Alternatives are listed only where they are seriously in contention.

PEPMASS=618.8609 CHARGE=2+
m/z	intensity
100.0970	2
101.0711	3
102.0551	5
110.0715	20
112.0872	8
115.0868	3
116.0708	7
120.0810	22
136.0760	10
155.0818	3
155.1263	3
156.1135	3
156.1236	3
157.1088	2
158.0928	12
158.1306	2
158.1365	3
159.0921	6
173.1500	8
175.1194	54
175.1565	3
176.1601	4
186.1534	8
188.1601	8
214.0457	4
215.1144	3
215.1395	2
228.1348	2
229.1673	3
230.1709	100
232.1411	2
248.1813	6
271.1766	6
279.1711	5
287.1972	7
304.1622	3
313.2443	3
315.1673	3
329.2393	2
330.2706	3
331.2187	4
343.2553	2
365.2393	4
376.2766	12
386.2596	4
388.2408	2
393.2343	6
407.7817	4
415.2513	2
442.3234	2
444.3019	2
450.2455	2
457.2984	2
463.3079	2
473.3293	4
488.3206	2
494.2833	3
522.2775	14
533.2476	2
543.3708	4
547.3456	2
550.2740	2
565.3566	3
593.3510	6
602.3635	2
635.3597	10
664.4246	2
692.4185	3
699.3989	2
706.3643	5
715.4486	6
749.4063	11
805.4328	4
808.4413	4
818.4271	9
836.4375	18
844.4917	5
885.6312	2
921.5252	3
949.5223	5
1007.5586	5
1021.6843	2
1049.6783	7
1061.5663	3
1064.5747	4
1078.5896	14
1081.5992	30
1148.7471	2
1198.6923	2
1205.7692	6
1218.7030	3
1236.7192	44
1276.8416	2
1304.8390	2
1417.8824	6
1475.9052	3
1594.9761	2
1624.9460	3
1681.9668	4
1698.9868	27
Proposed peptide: (+229.16)-YEINSLIR (confidence 99%)
Modified residues: a TMT 6/10/11-plex tag on the N-terminus; Formula: C53[13C]4H94N13[15N]O16; Monoisotopic mass: 1235.7077 Da; Precursor mass error: -0.3 ppm; Matched intensity: 49%; Protein match: Versican core protein (VCAN, P13611)
Fragment annotation:
- immonium E, 102.0551
- immonium R-17, 112.0872
- immonium Y, 136.0760
- y1-18, 157.1088
- y1-17, 158.0928
- y1, 175.1194
- whole tag, 230.1709
- y2-17, 271.1766
- internal INS, 315.1673
- a1, 365.2393
- b1, 393.2343
- y4, 488.3206
- a2, 494.2833
- b2, 522.2775
- y5, 602.3635
- b3, 635.3597
- y6, 715.4486
- b4, 749.4063
- a5, 808.4413
- b5-18, 818.4271
- b5, 836.4375
- y7, 844.4917
- a6, 921.5252
- b6, 949.5223
- precursor, 1236.7192

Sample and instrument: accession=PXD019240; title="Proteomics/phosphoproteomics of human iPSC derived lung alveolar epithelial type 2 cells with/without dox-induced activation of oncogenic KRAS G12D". The sample was sourced from Homo sapiens. The sample: strain: iPSC line with NKX2-1 GFP and SFTPC tdTomato reporters; material: iPSC-derived alveolar epithelial type 2 cells; genotype: doxycycline-inducible KRAS G12D in AAVS1; extract: whole proteome; tmt mix: doxycycline vs vehicle. The proteins underwent trypsin digestion. The mass spectrometer was Q Exactive HF-X. The software merged each recognised isotope cluster into one peak at charge 1.